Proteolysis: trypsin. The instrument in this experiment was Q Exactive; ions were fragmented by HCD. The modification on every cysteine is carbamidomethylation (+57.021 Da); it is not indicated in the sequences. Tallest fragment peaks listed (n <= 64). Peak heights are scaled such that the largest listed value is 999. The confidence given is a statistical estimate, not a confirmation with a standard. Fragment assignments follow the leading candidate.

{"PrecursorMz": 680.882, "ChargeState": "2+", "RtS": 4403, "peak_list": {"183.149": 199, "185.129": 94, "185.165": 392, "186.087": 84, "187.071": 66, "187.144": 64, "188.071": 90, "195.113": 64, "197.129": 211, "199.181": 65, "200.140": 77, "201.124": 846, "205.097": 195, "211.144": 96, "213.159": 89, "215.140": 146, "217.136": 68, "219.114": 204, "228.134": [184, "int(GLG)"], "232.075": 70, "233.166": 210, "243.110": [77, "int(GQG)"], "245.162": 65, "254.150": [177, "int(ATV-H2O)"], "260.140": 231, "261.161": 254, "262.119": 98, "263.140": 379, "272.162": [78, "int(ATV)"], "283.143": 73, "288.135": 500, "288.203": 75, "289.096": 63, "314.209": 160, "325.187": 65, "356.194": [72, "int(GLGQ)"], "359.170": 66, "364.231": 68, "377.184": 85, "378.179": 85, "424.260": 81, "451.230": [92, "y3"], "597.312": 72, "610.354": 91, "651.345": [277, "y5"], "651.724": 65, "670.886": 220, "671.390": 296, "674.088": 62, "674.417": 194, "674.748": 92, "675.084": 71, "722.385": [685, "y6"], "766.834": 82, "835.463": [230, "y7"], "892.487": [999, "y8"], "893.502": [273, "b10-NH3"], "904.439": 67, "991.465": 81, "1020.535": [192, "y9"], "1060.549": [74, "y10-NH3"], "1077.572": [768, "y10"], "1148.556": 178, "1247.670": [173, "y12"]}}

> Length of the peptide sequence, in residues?
Residues: 13.

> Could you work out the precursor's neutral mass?
The value is 1359.749 Da, the product of (m/z − 1.00728) and 2.

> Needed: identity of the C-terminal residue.
R = arginine.

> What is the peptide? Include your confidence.
1. IGLGQGIATVFER | 99%

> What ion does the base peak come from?
The signal at m/z 892.487 corresponds to y8, namely the last 8 residues (GIATVFER), charge 1+.

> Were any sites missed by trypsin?
No missed cleavages.